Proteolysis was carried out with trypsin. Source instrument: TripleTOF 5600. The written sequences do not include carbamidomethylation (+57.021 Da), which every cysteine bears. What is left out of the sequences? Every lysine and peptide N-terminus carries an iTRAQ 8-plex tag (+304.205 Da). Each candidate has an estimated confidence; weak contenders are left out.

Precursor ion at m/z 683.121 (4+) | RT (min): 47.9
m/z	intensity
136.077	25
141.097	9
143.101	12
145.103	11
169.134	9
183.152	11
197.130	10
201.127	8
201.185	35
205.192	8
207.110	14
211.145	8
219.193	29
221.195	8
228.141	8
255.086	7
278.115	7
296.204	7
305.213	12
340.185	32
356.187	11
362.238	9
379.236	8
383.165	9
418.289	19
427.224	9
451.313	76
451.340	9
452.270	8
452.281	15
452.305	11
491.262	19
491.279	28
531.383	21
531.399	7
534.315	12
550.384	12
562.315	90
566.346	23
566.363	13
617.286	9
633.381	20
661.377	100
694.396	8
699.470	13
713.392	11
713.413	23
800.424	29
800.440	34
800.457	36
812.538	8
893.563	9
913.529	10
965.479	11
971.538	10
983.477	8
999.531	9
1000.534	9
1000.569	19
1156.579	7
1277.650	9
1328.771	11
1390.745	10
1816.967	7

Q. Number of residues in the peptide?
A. Number of residues: 20.

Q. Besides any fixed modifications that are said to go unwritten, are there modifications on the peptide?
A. None to report.

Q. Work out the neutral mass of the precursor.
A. 2728.455 Da, calculated as (m/z − 1.00728) × 4.

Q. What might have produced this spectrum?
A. GEAVPLEYNLAGLNAISFDK, probability 99%

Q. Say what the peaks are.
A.
y1	451.313
y2	566.346
y3	713.413
y4	800.440
y5	913.529
b1	362.238
b2	491.279
b3	562.315
b4	661.377
b7	1000.569
b9	1277.650
b10	1390.745
b15	1816.967
a3	534.315
int VP-28	169.134
int VP	197.130
int PL	211.145
int YN	278.115
int PLE	340.185
Imm-Y	136.077
intact tag	305.213

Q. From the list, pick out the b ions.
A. b1, b2, b3, b4, b7, b9, b10 and b15.

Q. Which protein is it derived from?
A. CAF17 C-terminal domain-containing protein (Ahy_B05g079077, A0A444Z8X5), residues 276 to 295.

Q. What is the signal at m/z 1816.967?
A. Peak m/z 1816.967 -> b15: the first 15 residues (GEAVPLEYNLAGLNA), charge 1+.